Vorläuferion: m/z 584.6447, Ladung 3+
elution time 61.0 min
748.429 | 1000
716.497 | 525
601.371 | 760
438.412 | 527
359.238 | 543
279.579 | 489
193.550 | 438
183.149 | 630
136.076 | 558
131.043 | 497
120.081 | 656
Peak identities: 120.08 -> imm(F), 136.08 -> imm(Y), 359.24 -> y3, 601.37 -> y5, 748.43 -> y6
Possible identities: {"TGEIETYPLFLEAIR": "60%", "something unlisted": "40%"}
Measured neutral mass: 1750.912 Da

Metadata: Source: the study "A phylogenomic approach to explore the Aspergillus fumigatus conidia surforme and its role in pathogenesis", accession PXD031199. Sample conditions: material: conidial surface peptides (trypsin shaving); medium: potato dextrose agar. Peptides were generated by digestion with trypsin. Run on Q Exactive HF.